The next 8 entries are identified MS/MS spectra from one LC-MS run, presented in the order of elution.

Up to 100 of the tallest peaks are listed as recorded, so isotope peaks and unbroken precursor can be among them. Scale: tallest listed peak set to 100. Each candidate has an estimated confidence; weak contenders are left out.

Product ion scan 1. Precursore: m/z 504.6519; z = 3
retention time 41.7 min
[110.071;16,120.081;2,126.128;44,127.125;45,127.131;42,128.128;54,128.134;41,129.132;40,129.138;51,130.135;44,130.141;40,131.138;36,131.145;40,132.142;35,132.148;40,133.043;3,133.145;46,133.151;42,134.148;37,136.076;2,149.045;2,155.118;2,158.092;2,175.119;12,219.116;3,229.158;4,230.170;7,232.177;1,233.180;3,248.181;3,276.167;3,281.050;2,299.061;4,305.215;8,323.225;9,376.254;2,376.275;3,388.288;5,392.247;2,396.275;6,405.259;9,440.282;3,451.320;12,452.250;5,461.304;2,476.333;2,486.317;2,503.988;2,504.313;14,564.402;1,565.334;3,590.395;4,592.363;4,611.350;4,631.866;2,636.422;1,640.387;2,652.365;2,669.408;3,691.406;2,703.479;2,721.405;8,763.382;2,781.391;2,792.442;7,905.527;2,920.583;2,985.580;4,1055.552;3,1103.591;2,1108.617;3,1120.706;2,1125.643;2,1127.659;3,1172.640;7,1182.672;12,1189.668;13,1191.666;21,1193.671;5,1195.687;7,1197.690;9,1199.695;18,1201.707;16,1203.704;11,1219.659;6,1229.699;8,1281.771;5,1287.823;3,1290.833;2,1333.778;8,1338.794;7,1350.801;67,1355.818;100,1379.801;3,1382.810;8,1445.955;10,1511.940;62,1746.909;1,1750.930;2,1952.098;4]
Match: (tmtpro)-STVEAIK(tmtpro)R
Match confidence: 0.90
Calculated mass: 1510.9328 Da | Precursor error: +0.7 ppm | Share of listed intensity explained: 61% | Bond coverage: 6 of 7 | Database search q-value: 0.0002 | Residues the ladder does not order: T2-V3
Assigned peaks: [(175.119, "y1"), (396.275, "y4++"), (920.583, "y5"), (1120.706, "y7"), (392.247, "b1"), (592.363, "b3"), (721.405, "b4"), (792.442, "b5"), (905.527, "b6"), (158.092, "y1-NH3"), (590.395, "y2-NH3"), (703.479, "y3-NH3"), (1511.940, "precursor"), (305.215, "intact tag"), (126.128, "tag reporter"), (127.125, "tag reporter"), (127.131, "tag reporter"), (128.128, "tag reporter"), (128.134, "tag reporter"), (129.132, "tag reporter"), (129.138, "tag reporter"), (130.135, "tag reporter"), (130.141, "tag reporter"), (131.138, "tag reporter"), (131.145, "tag reporter"), (132.142, "tag reporter"), (132.148, "tag reporter"), (133.145, "tag reporter"), (133.151, "tag reporter"), (134.148, "tag reporter")]

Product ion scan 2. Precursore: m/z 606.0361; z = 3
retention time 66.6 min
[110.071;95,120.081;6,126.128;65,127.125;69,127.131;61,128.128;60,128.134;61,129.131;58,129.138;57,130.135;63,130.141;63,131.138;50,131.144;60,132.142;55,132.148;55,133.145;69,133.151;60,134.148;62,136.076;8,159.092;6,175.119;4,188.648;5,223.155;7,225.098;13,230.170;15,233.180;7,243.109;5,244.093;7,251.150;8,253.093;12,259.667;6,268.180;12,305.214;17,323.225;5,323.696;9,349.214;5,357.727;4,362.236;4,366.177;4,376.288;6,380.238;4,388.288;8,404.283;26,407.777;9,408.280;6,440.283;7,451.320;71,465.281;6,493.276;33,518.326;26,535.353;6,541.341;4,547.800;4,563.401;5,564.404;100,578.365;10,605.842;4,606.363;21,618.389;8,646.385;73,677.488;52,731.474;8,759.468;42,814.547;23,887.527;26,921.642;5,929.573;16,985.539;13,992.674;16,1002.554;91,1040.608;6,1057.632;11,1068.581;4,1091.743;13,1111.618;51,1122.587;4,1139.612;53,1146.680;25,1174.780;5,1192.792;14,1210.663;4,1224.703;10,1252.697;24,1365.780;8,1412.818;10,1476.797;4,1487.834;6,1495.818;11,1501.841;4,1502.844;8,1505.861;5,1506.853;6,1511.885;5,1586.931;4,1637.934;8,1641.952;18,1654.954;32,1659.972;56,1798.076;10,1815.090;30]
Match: (tmtpro)-VNQIQDHLLK(tmtpro)
Match confidence: 0.99
Calculated mass: 1815.0864 Da | Precursor error: +0.1 ppm | Share of listed intensity explained: 79% | Bond coverage: 9 of 9 | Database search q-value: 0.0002 | Residues the ladder does not order: none
Assigned peaks: [(451.320, "y1"), (564.404, "y2"), (677.488, "y3"), (814.547, "y4"), (407.777, "y4++"), (929.573, "y5"), (1057.632, "y6"), (1412.818, "y9"), (404.283, "b1"), (518.326, "b2"), (646.385, "b3"), (759.468, "b4"), (887.527, "b5"), (1002.554, "b6"), (1139.612, "b7"), (1252.697, "b8"), (1365.780, "b9"), (1040.608, "y6-NH3"), (1122.587, "b7-NH3"), (376.288, "a1"), (618.389, "a3"), (731.474, "a4"), (1111.618, "a7"), (1224.703, "a8"), (223.155, "internal HL-CO"), (225.098, "internal DH-CO"), (243.109, "internal NQ"), (244.093, "internal QD"), (251.150, "internal HL"), (253.093, "internal DH"), (366.177, "internal DHL"), (110.071, "H immonium"), (305.214, "intact tag"), (126.128, "tag reporter"), (127.125, "tag reporter"), (127.131, "tag reporter"), (128.128, "tag reporter"), (128.134, "tag reporter"), (129.131, "tag reporter"), (129.138, "tag reporter"), (130.135, "tag reporter"), (130.141, "tag reporter"), (131.138, "tag reporter"), (131.144, "tag reporter"), (132.142, "tag reporter"), (132.148, "tag reporter"), (133.145, "tag reporter"), (133.151, "tag reporter"), (134.148, "tag reporter"), (408.280, "y4++ iso1")]

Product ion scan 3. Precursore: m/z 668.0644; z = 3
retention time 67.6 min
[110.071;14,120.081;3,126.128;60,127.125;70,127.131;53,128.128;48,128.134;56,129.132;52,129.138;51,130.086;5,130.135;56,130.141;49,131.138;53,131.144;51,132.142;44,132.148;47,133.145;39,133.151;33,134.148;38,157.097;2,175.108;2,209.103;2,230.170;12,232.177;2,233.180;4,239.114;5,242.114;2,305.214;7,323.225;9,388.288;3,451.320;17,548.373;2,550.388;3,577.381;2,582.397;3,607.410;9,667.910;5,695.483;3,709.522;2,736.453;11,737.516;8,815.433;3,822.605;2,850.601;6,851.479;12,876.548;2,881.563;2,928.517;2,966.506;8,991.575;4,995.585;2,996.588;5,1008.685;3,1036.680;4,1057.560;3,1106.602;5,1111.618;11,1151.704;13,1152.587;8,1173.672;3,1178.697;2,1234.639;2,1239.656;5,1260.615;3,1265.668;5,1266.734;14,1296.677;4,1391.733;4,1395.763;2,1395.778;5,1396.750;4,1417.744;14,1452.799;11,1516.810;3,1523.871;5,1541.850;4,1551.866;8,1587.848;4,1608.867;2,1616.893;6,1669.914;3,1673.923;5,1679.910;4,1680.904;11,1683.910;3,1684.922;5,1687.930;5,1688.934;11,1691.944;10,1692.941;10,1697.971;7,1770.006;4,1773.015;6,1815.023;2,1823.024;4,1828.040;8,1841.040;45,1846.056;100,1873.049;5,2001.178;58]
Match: (tmtpro)-K(tmtpro)LWDDEGVK(tmtpro)
Match confidence: 0.99
Calculated mass: 2001.1717 Da | Precursor error: -0.1 ppm | Share of listed intensity explained: 66% | Bond coverage: 8 of 8 | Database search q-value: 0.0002 | Residues the ladder does not order: none
Assigned peaks: [(451.320, "y1"), (550.388, "y2"), (607.410, "y3"), (736.453, "y4"), (851.479, "y5"), (966.506, "y6"), (1152.587, "y7"), (1265.668, "y8"), (737.516, "b1"), (850.601, "b2"), (1036.680, "b3"), (1151.704, "b4"), (1266.734, "b5"), (1395.778, "b6"), (1452.799, "b7"), (1551.866, "b8"), (709.522, "a1"), (822.605, "a2"), (1008.685, "a3"), (1523.871, "a8"), (305.214, "intact tag"), (126.128, "tag reporter"), (127.125, "tag reporter"), (127.131, "tag reporter"), (128.128, "tag reporter"), (128.134, "tag reporter"), (129.132, "tag reporter"), (129.138, "tag reporter"), (130.135, "tag reporter"), (130.141, "tag reporter"), (131.138, "tag reporter"), (131.144, "tag reporter"), (132.142, "tag reporter"), (132.148, "tag reporter"), (133.145, "tag reporter"), (133.151, "tag reporter"), (134.148, "tag reporter")]

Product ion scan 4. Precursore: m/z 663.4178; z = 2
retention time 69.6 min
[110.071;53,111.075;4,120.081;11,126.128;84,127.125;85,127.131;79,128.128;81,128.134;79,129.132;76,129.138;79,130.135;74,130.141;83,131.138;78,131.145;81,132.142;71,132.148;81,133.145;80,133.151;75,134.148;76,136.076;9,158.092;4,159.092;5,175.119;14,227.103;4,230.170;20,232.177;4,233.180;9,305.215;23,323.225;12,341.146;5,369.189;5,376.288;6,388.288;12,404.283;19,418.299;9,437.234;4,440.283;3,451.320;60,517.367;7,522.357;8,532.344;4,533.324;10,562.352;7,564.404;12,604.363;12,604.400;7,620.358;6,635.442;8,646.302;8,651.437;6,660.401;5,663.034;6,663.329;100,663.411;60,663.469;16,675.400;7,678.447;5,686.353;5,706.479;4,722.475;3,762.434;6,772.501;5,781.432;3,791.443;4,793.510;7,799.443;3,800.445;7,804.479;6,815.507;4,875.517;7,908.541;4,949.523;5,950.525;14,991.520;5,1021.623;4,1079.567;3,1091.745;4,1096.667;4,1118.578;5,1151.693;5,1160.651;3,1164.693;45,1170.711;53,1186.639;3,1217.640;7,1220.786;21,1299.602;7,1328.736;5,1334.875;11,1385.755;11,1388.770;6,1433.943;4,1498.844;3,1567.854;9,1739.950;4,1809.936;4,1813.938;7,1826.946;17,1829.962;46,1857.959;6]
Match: (tmtpro)-LDAASLK(tmtpro)
Match confidence: 0.99
Calculated mass: 1324.8211 Da | Precursor error: -0.1 ppm | Share of listed intensity explained: 64% | Bond coverage: 6 of 6 | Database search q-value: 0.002 | Residues the ladder does not order: none
Assigned peaks: [(451.320, "y1"), (564.404, "y2"), (651.437, "y3"), (722.475, "y4"), (793.510, "y5"), (908.541, "y6"), (418.299, "b1"), (533.324, "b2"), (604.363, "b3"), (675.400, "b4"), (762.434, "b5"), (875.517, "b6"), (305.215, "intact tag"), (126.128, "tag reporter"), (127.125, "tag reporter"), (127.131, "tag reporter"), (128.128, "tag reporter"), (128.134, "tag reporter"), (129.132, "tag reporter"), (129.138, "tag reporter"), (130.135, "tag reporter"), (130.141, "tag reporter"), (131.138, "tag reporter"), (131.145, "tag reporter"), (132.142, "tag reporter"), (132.148, "tag reporter"), (133.145, "tag reporter"), (133.151, "tag reporter"), (134.148, "tag reporter")]
Further peaks fit a co-eluting peptide: (tmtpro)-VQQMAEQVHALK(tmtpro) [z=3] - b2 532.344, y3 635.442, b3 660.401, y4 772.501, b4 791.443, b6 991.520

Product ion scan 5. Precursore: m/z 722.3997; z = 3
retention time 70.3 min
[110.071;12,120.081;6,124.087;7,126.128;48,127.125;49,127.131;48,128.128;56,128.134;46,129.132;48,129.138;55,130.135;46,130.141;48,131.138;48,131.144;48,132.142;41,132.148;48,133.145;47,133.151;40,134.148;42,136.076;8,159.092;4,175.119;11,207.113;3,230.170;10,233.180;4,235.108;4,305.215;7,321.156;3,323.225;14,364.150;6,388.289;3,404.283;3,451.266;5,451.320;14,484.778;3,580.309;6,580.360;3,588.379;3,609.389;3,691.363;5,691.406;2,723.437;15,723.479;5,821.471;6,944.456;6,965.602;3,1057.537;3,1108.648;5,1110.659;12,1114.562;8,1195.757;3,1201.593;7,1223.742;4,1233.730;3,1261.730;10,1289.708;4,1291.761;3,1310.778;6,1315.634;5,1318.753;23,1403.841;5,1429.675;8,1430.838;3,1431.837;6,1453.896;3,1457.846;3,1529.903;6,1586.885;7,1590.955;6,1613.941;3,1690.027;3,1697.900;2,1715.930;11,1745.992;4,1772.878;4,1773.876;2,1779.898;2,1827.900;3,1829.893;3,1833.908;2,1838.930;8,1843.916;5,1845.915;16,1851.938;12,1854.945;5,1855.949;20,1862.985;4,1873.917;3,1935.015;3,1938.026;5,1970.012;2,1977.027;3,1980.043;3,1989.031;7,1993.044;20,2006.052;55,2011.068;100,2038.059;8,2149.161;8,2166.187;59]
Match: (tmtpro)-K(tmtpro)NNSGLSFEELYR
Match confidence: 0.90
Calculated mass: 2164.1774 Da | Precursor error: -0.0 ppm | Share of listed intensity explained: 55% | Bond coverage: 4 of 12 | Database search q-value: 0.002 | Residues the ladder does not order: K1-N3, S4-E9, L11-Y12
Assigned peaks: [(175.119, "y1"), (451.266, "y3"), (580.309, "y4"), (965.602, "b3"), (321.156, "y2-NH3"), (1291.761, "b7-H2O"), (1697.900, "b10-NH3"), (120.081, "F immonium"), (136.076, "Y immonium"), (305.215, "intact tag"), (126.128, "tag reporter"), (127.125, "tag reporter"), (127.131, "tag reporter"), (128.128, "tag reporter"), (128.134, "tag reporter"), (129.132, "tag reporter"), (129.138, "tag reporter"), (130.135, "tag reporter"), (130.141, "tag reporter"), (131.138, "tag reporter"), (131.144, "tag reporter"), (132.142, "tag reporter"), (132.148, "tag reporter"), (133.145, "tag reporter"), (133.151, "tag reporter"), (134.148, "tag reporter")]

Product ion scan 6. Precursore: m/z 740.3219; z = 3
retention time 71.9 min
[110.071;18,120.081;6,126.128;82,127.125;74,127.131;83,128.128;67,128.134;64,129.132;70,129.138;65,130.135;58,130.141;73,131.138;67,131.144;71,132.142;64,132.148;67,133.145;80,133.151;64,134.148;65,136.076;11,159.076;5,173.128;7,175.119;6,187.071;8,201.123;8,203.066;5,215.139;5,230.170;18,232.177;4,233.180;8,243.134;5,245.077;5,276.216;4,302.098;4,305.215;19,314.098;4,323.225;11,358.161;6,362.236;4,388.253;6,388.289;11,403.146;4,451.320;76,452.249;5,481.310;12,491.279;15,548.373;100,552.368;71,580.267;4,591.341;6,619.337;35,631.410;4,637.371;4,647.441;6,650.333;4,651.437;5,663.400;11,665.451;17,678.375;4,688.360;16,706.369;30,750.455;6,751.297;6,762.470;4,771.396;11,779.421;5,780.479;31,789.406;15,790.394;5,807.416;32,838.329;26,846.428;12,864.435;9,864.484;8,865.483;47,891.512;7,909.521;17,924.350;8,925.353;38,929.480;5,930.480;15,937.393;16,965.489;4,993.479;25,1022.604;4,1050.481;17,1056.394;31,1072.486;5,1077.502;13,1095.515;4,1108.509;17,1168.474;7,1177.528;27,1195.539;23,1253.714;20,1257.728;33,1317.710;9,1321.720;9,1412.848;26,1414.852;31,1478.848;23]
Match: (tmtpro)-C(cam)DDDDMILVSC(cam)QC(cam)AGR
Match confidence: 0.90
Calculated mass: 2217.9448 Da | Precursor error: -0.4 ppm | Share of listed intensity explained: 54% | Bond coverage: 8 of 15 | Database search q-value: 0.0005 | Residues the ladder does not order: C1-D2, C11-G15
Assigned peaks: [(175.119, "y1"), (751.297, "y6"), (838.329, "y7"), (937.393, "y8"), (1050.481, "y9"), (580.267, "b2"), (925.353, "b5"), (1056.394, "b6"), (305.215, "intact tag"), (126.128, "tag reporter"), (127.125, "tag reporter"), (127.131, "tag reporter"), (128.128, "tag reporter"), (128.134, "tag reporter"), (129.132, "tag reporter"), (129.138, "tag reporter"), (130.135, "tag reporter"), (130.141, "tag reporter"), (131.138, "tag reporter"), (131.144, "tag reporter"), (132.142, "tag reporter"), (132.148, "tag reporter"), (133.145, "tag reporter"), (133.151, "tag reporter"), (134.148, "tag reporter")]
Further peaks fit a co-eluting peptide: (tmtpro)-ETDGTEGTVEIETVK(tmtpro) [z=3] - y1 451.320, b3 650.333, y3 651.437, y4 780.479, y6 1022.604, b8 1095.515

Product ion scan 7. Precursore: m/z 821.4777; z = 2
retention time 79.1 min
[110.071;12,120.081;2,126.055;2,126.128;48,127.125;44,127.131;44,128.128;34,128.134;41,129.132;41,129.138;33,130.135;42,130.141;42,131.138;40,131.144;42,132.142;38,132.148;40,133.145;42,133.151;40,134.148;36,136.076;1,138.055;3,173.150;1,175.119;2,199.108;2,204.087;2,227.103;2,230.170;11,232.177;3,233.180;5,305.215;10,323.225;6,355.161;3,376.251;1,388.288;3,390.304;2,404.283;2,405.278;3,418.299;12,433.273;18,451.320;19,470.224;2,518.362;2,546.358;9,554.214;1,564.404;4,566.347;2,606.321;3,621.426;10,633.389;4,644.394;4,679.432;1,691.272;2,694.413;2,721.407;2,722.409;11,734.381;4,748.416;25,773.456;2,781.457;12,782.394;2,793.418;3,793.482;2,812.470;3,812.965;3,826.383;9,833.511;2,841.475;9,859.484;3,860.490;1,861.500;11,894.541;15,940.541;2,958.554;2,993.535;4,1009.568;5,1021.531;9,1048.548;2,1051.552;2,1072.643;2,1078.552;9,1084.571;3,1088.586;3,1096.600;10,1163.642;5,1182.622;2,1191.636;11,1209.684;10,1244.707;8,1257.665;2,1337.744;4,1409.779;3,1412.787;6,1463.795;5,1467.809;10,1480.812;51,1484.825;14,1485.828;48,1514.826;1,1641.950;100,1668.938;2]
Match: (tmtpro)-QLSDLC(cam)GLK(tmtpro)
Match confidence: 0.99
Calculated mass: 1640.9417 Da | Precursor error: -0.5 ppm | Share of listed intensity explained: 75% | Bond coverage: 8 of 8 | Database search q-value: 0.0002 | Residues the ladder does not order: none
Assigned peaks: [(451.320, "y1"), (564.404, "y2"), (621.426, "y3"), (781.457, "y4"), (894.541, "y5"), (1009.568, "y6"), (1096.600, "y7"), (1209.684, "y8"), (433.273, "b1"), (546.358, "b2"), (633.389, "b3"), (748.416, "b4"), (861.500, "b5"), (1021.531, "b6"), (1078.552, "b7"), (1191.636, "b8"), (405.278, "a1"), (518.362, "a2"), (833.511, "a5"), (993.535, "a6"), (1163.642, "a8"), (812.470, "precursor-H2O++"), (1641.950, "precursor"), (305.215, "intact tag"), (126.128, "tag reporter"), (127.125, "tag reporter"), (127.131, "tag reporter"), (128.128, "tag reporter"), (128.134, "tag reporter"), (129.132, "tag reporter"), (129.138, "tag reporter"), (130.135, "tag reporter"), (130.141, "tag reporter"), (131.138, "tag reporter"), (131.144, "tag reporter"), (132.142, "tag reporter"), (132.148, "tag reporter"), (133.145, "tag reporter"), (133.151, "tag reporter"), (134.148, "tag reporter"), (812.965, "precursor-H2O++ iso1")]

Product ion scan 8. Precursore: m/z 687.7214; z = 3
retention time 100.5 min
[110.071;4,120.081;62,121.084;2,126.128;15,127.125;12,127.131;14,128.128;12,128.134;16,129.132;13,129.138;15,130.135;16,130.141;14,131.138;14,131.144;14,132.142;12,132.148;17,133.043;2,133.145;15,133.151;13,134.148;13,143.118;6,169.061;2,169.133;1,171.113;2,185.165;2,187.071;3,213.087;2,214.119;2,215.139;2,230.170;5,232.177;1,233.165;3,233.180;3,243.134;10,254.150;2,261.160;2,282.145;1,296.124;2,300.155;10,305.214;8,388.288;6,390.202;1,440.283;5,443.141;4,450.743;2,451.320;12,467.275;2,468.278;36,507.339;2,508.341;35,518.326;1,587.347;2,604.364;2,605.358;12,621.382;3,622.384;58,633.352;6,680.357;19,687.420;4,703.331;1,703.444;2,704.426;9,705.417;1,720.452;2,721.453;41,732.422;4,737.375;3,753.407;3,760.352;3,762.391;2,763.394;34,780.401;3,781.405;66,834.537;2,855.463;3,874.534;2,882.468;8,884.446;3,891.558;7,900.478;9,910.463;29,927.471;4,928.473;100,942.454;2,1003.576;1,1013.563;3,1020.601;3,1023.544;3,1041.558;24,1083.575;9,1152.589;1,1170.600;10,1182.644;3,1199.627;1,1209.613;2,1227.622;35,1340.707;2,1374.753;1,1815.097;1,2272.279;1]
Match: (tmtpro)-YPDTFLEGIVNGK(tmtpro)
Match confidence: 0.99
Calculated mass: 2060.1439 Da | Precursor error: -0.8 ppm | Share of listed intensity explained: 90% | Bond coverage: 11 of 12 | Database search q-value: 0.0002 | Residues the ladder does not order: P2-D3
Assigned peaks: [(451.320, "y1"), (508.341, "y2"), (622.384, "y3"), (721.453, "y4"), (834.537, "y5"), (891.558, "y6"), (1020.601, "y7"), (468.278, "b1"), (680.357, "b3"), (781.405, "b4"), (928.473, "b5"), (1041.558, "b6"), (1170.600, "b7"), (1227.622, "b8"), (1340.707, "b9"), (605.358, "y3-NH3"), (703.444, "y4-H2O"), (704.426, "y4-NH3"), (874.534, "y6-NH3"), (1003.576, "y7-NH3"), (763.394, "b4-H2O"), (910.463, "b5-H2O"), (1023.544, "b6-H2O"), (1152.589, "b7-H2O"), (1209.613, "b8-H2O"), (440.283, "a1"), (753.407, "a4"), (900.478, "a5"), (1013.563, "a6"), (1199.627, "a8"), (143.118, "internal GI-CO"), (169.061, "internal EG-H2O"), (171.113, "internal GI"), (187.071, "internal EG"), (213.087, "internal PD"), (214.119, "internal VN"), (215.139, "internal LE-CO"), (233.165, "internal FL-CO"), (243.134, "internal LE"), (261.160, "internal FL"), (282.145, "internal LEG-H2O"), (300.155, "internal LEG"), (390.202, "internal FLE"), (703.331, "internal PDTFLE"), (120.081, "F immonium"), (305.214, "intact tag"), (126.128, "tag reporter"), (127.125, "tag reporter"), (127.131, "tag reporter"), (128.128, "tag reporter"), (128.134, "tag reporter"), (129.132, "tag reporter"), (129.138, "tag reporter"), (130.135, "tag reporter"), (130.141, "tag reporter"), (131.138, "tag reporter"), (131.144, "tag reporter"), (132.142, "tag reporter"), (132.148, "tag reporter"), (133.145, "tag reporter"), (133.151, "tag reporter"), (134.148, "tag reporter"), (121.084, "F immonium iso1")]

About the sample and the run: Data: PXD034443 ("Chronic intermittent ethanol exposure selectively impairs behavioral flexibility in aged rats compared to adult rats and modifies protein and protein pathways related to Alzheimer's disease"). Sample: Rattus norvegicus. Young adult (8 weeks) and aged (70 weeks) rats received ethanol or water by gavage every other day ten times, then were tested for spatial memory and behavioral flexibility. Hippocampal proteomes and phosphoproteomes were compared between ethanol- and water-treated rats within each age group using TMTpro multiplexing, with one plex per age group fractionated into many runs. Recorded for this sample: material: hippocampus; time: young adult (8 weeks old at start); tmt mix: ethanol gavage and water gavage rats; fraction: 8. Digestion protease: trypsin. The instrument in this experiment was Q Exactive HF.